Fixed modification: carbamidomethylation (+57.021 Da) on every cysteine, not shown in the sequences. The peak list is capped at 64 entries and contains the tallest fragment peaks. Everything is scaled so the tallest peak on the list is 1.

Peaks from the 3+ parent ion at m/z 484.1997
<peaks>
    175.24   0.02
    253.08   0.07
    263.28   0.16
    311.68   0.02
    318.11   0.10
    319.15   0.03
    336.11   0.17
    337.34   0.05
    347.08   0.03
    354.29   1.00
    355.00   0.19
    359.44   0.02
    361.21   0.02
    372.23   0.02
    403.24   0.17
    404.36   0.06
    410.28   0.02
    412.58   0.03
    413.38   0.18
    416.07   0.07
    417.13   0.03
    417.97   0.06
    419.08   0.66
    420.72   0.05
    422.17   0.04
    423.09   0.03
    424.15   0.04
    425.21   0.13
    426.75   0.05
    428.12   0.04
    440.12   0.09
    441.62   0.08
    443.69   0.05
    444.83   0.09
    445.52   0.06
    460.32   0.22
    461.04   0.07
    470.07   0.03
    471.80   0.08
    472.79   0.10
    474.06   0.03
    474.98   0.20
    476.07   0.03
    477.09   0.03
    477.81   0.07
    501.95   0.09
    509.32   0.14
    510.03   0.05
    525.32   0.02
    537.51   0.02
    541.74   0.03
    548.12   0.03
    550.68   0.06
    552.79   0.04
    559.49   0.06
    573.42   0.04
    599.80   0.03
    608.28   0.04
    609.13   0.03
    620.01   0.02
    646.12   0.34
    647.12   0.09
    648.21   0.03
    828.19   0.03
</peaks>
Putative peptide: HDT(ph)PDLS(ph)PPRR (99%)
Modified residues: phosphorylation on T3 and phosphorylation on S7
Formula: C54H89N19O24P2
Precursor error: -2.1 ppm
Backbone bonds with an ion: 5 of 10
Protein's organism: Mus musculus
Order taken from the database: H1-D2, P4-D5, L6-S7, P8-R10
Ions assigned: y1 = 175.24; b2 = 253.08; y4²⁺ or y6-H2O³⁺ = 263.28; b3-H3PO4 = 336.11; y6-H3PO4²⁺ = 354.29; y6²⁺ = 403.24; b3-H2O = 416.07; y8-H3PO4²⁺ = 460.32; y8²⁺ = 509.32; y4 = 525.32; b5-H3PO4 = 548.12; y9²⁺ = 599.80; y10-H3PO4²⁺ = 608.28; b5 = 646.12; b5 13C = 647.12; b7-H3PO4 = 828.19

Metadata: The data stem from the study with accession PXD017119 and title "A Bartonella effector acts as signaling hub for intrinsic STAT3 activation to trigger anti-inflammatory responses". The sample derives from Mus musculus. Recorded for this sample: strain: JAWS II; extract: TiO2 phosphopeptide enrichment. The spectra were recorded on LTQ Orbitrap Elite. Fragment m/z values are accurate only to about 0.5.